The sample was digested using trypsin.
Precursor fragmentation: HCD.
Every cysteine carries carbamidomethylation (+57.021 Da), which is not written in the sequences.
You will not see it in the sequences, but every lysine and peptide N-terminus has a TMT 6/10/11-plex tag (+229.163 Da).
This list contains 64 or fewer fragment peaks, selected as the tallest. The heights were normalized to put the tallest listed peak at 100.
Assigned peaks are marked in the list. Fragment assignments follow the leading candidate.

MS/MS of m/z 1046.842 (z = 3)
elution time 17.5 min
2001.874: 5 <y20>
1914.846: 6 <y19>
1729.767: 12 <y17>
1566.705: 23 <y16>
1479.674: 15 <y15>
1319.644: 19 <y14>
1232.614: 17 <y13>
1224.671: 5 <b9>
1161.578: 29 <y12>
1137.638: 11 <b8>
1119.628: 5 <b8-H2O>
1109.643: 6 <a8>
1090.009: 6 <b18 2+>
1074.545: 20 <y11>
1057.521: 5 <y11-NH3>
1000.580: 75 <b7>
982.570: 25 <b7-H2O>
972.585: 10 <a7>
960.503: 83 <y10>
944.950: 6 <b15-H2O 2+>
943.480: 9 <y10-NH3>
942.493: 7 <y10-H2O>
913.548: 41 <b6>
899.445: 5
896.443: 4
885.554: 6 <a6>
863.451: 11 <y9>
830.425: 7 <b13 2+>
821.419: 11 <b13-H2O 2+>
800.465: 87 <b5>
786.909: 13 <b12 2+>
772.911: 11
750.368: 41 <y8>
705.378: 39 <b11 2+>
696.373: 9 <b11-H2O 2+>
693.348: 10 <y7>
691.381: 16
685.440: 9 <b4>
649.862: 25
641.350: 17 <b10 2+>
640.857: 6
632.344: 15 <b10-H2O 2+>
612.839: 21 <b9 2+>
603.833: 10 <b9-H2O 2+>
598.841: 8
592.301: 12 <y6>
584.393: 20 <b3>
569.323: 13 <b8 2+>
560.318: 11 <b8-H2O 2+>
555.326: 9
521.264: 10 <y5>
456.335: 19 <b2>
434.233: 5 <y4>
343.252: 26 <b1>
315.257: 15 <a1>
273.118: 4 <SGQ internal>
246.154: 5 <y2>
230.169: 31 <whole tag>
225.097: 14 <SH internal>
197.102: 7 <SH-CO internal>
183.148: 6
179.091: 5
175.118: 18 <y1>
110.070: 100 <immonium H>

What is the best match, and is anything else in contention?
ILQTDLSHSGQYSCSASNPLGTASSTAR, confident